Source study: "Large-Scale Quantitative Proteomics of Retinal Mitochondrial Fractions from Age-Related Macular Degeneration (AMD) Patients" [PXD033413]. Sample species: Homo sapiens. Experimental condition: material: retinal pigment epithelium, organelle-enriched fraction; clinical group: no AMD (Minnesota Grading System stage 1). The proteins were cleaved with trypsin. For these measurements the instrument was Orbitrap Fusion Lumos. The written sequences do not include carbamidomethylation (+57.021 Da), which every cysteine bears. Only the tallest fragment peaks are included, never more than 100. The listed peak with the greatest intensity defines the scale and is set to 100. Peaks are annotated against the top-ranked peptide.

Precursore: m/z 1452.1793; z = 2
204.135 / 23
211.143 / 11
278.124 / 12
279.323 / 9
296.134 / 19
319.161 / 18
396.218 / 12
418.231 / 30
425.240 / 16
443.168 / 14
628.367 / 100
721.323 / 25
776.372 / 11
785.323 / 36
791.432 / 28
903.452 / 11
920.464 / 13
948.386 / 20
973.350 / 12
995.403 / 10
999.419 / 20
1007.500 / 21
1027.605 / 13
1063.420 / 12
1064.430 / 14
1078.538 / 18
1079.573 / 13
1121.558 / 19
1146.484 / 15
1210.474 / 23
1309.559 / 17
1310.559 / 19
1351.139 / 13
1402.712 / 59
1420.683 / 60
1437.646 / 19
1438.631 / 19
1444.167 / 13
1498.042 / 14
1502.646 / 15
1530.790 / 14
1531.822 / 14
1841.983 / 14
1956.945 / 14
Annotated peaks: 204.14 [y2]; 319.16 [y3]; 418.23 [y4]; 628.37 [y6]; 791.43 [y7]; 920.46 [y8]; 1007.50 [y9]; 1078.54 [y10]; 1402.71 [y13]; 1530.79 [y14]; 296.13 [b3]; 443.17 [b4]; 785.32 [b7]; 948.39 [b8]; 1063.42 [b9]; 1210.47 [b10]; 903.45 [y8-NH3]; 278.12 [b3-H2O]; 721.32 [b7-CH4SO]; 999.42 [b9-CH4SO]; 1146.48 [b10-CH4SO]; 1437.65 [b12-CH4SO]; 211.14 [internal PI]; 425.24 [internal PIVD]; 1064.43 [b9+i]
Putative peptide: GTHM[+15.9949]ENVYDFYKPNLASEYPIVDGK
How sure: 99%
Modified residues: oxidation on M4 | Calculated monoisotopic mass: 2902.3484 Da | Precursor mass error: -1.5 ppm | Intensity explained: 65% | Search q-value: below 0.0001 | Observed mass: 2902.344 Da